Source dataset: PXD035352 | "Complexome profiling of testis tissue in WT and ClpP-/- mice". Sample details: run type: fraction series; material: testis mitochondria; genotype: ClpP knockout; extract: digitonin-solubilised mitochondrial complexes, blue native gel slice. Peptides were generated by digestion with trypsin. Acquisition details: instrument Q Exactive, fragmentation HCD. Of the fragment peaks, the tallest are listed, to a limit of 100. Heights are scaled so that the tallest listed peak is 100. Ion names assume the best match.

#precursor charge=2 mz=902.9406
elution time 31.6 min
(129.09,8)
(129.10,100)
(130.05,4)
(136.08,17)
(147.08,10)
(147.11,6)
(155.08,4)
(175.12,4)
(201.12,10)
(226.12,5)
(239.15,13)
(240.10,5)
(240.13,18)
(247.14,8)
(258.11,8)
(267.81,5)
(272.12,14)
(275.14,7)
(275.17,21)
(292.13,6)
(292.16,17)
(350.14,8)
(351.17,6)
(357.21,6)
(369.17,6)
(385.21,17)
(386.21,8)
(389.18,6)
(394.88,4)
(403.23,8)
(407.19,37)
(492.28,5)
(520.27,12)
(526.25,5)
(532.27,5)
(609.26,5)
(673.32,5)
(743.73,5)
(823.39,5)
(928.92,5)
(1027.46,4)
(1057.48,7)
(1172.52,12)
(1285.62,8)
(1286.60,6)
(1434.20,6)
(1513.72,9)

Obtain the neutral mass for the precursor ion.
The calculation (m/z − 1.00728) × 2 returns 1803.867 Da.

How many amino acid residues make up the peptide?
It contains 14 residues.

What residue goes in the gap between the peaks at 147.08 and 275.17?
Measured gap 128.09 versus residue mass 128.09: a match to lysine (K).

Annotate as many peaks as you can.
m/z 130.05: y1-NH3
m/z 136.08: imm(Y)
m/z 147.08: y1
m/z 275.14: b2-NH3
m/z 275.17: y2
m/z 292.16: b2
m/z 350.14: int(DSF)
m/z 357.21: int(KDI)
m/z 386.21: y3-NH3
m/z 389.18: b3-H2O
m/z 403.23: y3
m/z 407.19: b3
m/z 520.27: b4
m/z 532.27: y4
m/z 823.39: y6
m/z 1057.48: y8
m/z 1172.52: y9
m/z 1513.72: y12

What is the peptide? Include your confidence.
YKDIIDSFYQEQKQ (0.99)

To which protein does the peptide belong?
Long-chain-fatty-acid--CoA ligase ACSBG1 (Acsbg1, Q99PU5), residues 708 to 721.

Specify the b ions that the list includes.
b2, b3 and b4.